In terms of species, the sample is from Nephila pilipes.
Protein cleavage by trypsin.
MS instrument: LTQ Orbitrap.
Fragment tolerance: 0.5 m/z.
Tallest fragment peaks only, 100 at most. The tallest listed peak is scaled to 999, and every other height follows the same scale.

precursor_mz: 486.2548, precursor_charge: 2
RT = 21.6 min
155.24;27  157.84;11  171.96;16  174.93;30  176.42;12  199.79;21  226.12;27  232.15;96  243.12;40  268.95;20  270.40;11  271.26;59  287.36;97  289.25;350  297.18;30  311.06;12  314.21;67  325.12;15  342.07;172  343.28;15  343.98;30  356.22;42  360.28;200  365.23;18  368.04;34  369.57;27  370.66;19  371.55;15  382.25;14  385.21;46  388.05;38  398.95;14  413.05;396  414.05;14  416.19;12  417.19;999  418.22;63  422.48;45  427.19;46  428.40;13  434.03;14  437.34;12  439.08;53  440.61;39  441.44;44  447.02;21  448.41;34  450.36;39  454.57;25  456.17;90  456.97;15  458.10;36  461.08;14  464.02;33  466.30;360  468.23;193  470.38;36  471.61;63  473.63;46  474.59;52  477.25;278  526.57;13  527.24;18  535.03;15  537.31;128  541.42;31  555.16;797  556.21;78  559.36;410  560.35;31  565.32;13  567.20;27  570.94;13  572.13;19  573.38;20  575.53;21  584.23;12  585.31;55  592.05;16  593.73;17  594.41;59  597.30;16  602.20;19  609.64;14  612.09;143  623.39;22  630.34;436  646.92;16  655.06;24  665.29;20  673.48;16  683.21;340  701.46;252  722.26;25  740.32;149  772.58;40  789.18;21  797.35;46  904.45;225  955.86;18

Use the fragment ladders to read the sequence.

The neutral mass is 970.495 Da for the 2+ precursor at m/z 486.2548.

y series read C-terminus first; origin at water plus a proton (19.018):
y2 232.15: +213.13 = possibly G + R, or N + V
y3 289.25: +57.10 = G
y4 360.28: +71.03 = A
y5 417.19: +56.91 = G
y7 559.36: +142.17 = possibly A + A
y8 630.34: +70.98 = A
y9 701.46: +71.12 = A
Interval from the last y ion to the full peptide (MH+): 270.04 = possibly N + R

From a start of one proton (1.007), the b ions read from the N-terminal end:
b? 342.07: +341.06 = an unread stretch
b? 413.05: +70.98 = A
b? 555.16: +142.11 = possibly A + A
b? 612.09: +56.93 = G
b? 683.21: +71.12 = A
b? 740.32: +57.11 = G
b? 797.35: +57.03 = G
From the final b ion to the whole peptide (MH+ minus water): 156.14 = R

Together the steps give (270.04 Da)AA(142.11 Da)GAGGR, with each open stretch written as its mass.

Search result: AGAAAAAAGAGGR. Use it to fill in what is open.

270.04 = AGAA (calculated 270.133)
142.11 = AA (calculated 142.074)
Whole peptide: calculated 970.494 Da, measured 970.495.

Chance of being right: 0.99
Ions assigned: 232.15: y2; 243.12: a4; 289.25: y3; 314.21: a5; 342.07: b5; 360.28: y4; 413.05: b6; 414.05: b6 M+1; 417.19: y5; 418.22: y5 M+1; 456.17: a7; 466.30: b7-H2O; 477.25: precursor-H2O++; 537.31: b8-H2O; 555.16: b8; 556.21: b8 M+1; 559.36: y7; 560.35: y7 M+1; 594.41: b9-H2O; 612.09: b9; 630.34: y8; 665.29: b10-H2O; 683.21: b10; 701.46: y9; 722.26: b11-H2O; 740.32: b11; 797.35: b12